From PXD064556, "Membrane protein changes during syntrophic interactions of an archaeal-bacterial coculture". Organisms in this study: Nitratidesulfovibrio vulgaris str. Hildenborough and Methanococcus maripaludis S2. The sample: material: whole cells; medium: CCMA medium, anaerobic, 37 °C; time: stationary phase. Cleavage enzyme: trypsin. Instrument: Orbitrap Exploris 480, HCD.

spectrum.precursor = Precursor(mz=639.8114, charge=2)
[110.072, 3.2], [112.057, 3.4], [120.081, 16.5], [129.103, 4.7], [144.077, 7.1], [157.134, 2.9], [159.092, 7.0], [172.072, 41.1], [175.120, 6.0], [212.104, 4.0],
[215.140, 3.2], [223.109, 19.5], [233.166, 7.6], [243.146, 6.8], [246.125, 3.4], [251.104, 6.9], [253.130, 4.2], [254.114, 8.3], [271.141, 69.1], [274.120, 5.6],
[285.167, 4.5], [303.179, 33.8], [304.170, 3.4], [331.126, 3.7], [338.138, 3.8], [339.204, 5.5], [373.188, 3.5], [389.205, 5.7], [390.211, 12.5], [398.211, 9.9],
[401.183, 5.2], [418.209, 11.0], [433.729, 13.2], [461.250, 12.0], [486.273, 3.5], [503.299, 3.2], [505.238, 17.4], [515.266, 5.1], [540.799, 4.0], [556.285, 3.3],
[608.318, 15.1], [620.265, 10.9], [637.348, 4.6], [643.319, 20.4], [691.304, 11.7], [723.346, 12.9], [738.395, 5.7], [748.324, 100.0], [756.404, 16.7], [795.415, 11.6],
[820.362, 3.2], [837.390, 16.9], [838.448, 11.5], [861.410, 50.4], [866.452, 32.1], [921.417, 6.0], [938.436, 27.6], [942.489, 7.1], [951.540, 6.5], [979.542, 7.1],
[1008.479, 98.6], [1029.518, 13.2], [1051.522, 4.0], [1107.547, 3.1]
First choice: NGVFLGADSDQR
Reliability: 0.99
Other possibilities: -
PTMs: none; Precursor mass error: +6.4 ppm; Backbone bonds with an ion: 10 of 11; Source protein: Thioredoxin reductase, putative (DVU_1457, Q72C27); Taxon: Nitratidesulfovibrio vulgaris; Precursor neutral mass: 1277.608 Da; Order not shown by the fragments: N1-G2
Peak labels: 120.08: imm F; 144.08: a(2); 172.07: b(2); 175.12: y(1); 243.15: a(3); 253.13: b(3)-H2O; 254.11: b(3)-NH3; 271.14: b(3); 303.18: y(2); 331.13: int SDQ; 401.18: b(4)-NH3; 418.21: b(4); 505.24: y(4); 620.27: y(5); 691.30: y(6); 748.32: y(7); 861.41: b(9); 1008.48: y(9); 1107.55: y(10)
Apparently also in the isolation window: AGRPPSATGAITNDFAGASR (3+, m/z 639.66): 285.17: b(3); 390.21: y(4); 461.25: y(5); 608.32: y(6); 637.35: b(7); 723.35: y(7); 738.40: b(8); 795.42: b(9); 837.39: y(8); 866.45: b(10); 938.44: y(9); 979.54: b(11); 1051.52: y(10)